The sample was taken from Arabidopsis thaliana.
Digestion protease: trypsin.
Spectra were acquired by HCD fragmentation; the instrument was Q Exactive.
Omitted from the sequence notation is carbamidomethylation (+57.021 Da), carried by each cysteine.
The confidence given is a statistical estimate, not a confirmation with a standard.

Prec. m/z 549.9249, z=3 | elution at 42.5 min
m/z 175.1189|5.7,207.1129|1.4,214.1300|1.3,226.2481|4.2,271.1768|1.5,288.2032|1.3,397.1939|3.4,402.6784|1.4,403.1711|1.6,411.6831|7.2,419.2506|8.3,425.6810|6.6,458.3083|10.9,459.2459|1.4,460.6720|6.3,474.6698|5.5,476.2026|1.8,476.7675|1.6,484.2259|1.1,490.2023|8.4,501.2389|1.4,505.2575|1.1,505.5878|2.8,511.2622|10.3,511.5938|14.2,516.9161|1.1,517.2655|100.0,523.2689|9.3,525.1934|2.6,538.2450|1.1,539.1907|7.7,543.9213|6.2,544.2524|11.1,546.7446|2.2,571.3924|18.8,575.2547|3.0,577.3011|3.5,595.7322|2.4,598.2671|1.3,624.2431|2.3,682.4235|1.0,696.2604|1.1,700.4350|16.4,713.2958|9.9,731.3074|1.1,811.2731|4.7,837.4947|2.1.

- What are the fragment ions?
  y1 = 175.12 | y2 = 288.20 | y4 = 458.31 | y5 = 571.39 | y6 = 700.44 | y7 = 837.49 | y7(2+) = 419.25 | y8(2+) = 476.77 | y10(2+) = 577.30 | b2 = 214.13 | b7 = 811.27 | b8(2+) = 474.67 | b9(2+) = 539.19 | b10(2+) = 595.73 | b11(2+) = 624.24 | y2-NH3 = 271.18 | y6-H2O = 682.42 | b4-H3PO4 = 397.19 | b5-H3PO4 = 484.23 | b6-H3PO4 = 598.27 | b7-H3PO4 = 713.30 | b8-H3PO4(2+) = 425.68 | b9-H3PO4(2+) = 490.20 | b10-H3PO4(2+) = 546.74 | b11-H3PO4(2+) = 575.25 | prec-H3PO4(3+) = 517.27 | prec-H2O(3+) = 543.92 | prec-NH3(3+) = 544.25

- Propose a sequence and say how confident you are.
  RGNS[Phospho]SNDHELGILR
Probability: 90%
Other candidates: RGNSS[Phospho]NDHELGILR, probability 5%
The doubt is over which residue is modified.